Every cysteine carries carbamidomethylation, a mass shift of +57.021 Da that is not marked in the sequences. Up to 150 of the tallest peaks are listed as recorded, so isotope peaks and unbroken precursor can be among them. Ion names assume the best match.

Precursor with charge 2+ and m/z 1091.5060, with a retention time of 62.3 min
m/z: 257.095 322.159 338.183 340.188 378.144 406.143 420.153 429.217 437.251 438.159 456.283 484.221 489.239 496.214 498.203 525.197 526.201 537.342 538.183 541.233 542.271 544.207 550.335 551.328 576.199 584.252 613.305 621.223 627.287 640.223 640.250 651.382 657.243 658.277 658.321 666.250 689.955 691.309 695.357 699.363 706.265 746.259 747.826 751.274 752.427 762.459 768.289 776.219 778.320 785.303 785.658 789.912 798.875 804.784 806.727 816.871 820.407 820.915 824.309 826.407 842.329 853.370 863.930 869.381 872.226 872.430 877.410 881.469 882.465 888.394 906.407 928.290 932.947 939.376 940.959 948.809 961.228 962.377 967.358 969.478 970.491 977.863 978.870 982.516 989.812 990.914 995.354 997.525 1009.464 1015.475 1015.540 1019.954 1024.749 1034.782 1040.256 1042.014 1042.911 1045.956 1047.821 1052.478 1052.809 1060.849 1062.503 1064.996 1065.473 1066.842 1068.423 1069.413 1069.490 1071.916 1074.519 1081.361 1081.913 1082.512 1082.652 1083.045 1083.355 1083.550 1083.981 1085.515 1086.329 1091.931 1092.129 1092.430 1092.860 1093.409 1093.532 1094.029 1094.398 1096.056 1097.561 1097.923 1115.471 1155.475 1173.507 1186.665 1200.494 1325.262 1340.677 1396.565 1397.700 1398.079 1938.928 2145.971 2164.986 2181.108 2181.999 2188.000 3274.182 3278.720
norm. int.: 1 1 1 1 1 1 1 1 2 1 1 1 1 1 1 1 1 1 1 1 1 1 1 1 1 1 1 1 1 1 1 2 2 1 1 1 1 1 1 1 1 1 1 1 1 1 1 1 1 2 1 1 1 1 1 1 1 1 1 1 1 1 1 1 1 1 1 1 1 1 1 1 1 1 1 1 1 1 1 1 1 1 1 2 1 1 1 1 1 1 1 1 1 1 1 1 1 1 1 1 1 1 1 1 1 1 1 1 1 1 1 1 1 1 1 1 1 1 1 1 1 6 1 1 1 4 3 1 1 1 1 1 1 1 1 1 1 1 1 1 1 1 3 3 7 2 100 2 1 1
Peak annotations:
2181.999  p
982.516  y8
437.251  y3
651.382  y5
785.303  b8
657.243  b7
1397.700  y12
940.959  y17(2+)
752.427  y6
824.309  b9-18
438.159  b5-18
1340.677  y11
842.329  b9
338.183  y2
881.469  y7
820.915  y14(2+) M+1
820.407  y14(2+)
525.197  b6-18
640.223  b7-17
550.335  y4
939.376  b10
1200.494  b12
Interpretation: EDGPGSNQGPFNTETTLVYR, probability 90%
Chemical formula: C93H140N26O35 | Precursor error: +0.0 ppm | Bond coverage: 13 of 19 | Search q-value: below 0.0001 | Neutral mass: 2180.997 Da | Order taken from the database: E1-G3, P4-S6, F11-N12, Y19-R20

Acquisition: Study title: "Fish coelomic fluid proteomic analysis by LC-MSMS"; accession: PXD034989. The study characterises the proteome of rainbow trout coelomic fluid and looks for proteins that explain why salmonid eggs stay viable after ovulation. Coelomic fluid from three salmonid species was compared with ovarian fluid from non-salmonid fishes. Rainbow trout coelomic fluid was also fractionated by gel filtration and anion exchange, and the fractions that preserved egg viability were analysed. Proteins were subjected to digestion with trypsin. Source instrument: timsTOF Pro.